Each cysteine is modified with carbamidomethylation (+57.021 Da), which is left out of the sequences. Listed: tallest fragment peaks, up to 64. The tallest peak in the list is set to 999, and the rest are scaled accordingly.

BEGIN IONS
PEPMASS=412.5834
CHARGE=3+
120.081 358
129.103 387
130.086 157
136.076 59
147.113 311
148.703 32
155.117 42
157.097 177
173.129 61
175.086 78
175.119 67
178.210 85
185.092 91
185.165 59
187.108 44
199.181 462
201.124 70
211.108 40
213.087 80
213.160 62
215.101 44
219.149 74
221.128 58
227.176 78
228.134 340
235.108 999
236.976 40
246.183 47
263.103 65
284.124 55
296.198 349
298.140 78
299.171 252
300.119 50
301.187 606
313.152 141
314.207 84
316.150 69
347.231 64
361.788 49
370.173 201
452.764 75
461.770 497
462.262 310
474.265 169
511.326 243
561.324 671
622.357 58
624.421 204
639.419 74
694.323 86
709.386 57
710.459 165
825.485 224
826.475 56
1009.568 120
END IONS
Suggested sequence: LLSPN[Deamidated]AKPLPGK [confident, 99%]
Chemical formula: C57H98N14O16 | Monoisotopic mass: 1234.7285 Da | Precursor mass error: -0.1 ppm | Protein's organism: Trichoplusia ni | Precursor neutral mass: 1234.728 Da
Ions assigned: 301.187 (y3); 461.770 (y9++); 199.181 (a2); 129.103 (y1-H2O); 296.198 (b3-H2O); 147.113 (y1); 511.326 (y5); 825.485 (y8); 710.459 (y7); 130.086 (y1-NH3); 1009.568 (y10); 314.207 (b3); 227.176 (b2); 639.419 (y6); 622.357 (internal PN[Deamidated]AKPL); 284.124 (internal PN[Deamidated]A); 300.119 (internal SPN[Deamidated]); 187.108 (y2-NH3)

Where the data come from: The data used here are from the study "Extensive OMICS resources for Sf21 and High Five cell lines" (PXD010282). Organisms in this study: Spodoptera frugiperda and Trichoplusia ni. Conditions of this sample: strain: High Five; material: cells; extract: tryptic peptides, high pH reversed-phase prefractionated; method: MaxQuant Andromeda peak list, HCD FTMS. Protease: trypsin. Fragments with a clear isotope pattern were recalculated as singly charged ions.